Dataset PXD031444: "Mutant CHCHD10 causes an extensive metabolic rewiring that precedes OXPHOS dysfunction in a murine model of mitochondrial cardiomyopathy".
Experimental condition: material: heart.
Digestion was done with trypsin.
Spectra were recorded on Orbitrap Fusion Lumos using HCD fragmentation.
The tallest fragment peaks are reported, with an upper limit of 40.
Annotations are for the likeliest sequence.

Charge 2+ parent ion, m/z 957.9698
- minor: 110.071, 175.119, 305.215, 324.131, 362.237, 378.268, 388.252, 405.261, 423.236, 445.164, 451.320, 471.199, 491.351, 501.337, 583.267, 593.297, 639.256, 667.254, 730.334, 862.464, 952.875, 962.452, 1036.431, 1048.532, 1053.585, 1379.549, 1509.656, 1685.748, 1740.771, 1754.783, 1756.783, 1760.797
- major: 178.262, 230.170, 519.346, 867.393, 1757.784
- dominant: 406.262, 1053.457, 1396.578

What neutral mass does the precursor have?
1913.925 Da, calculated as (m/z − 1.00728) × 2.

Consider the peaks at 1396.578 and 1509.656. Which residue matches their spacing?
The spacing of 113.078 matches leucine or isoleucine (L/I), whose residue mass is 113.084.

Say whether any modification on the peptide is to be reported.
Yes, the following: a TMTpro tag on the N-terminus and carbamidomethylation on C10.

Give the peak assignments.
y1 175.119
y3 423.236
y4 583.267
y5 730.334
y6 867.393
y8 1053.457
y11 1396.578
y12 1509.656
b1 406.262
b2 519.346
b5 862.464
b7 1048.532
b8²⁺ 593.297
y8-NH3 1036.431
y11-NH3 1379.549
b2-H2O 501.337
a1 378.268
a2 491.351
int. GEH 324.131
int. HFC[Carbamidomethyl] 445.164
int. GEHF 471.199
int. PMDGEH 667.254
imm H 110.071
intact tag 305.215

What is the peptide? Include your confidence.
[TMTpro]-TIPMDGEHFC[Carbamidomethyl]FTR
Certainty: 90%

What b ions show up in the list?
b1, b2, b5, b7 and b8.

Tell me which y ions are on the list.
y1, y3, y4, y5, y6, y8, y11 and y12.

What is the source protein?
Aldehyde dehydrogenase X, mitochondrial (Aldh1b1, Q9CZS1), residues 162 to 174.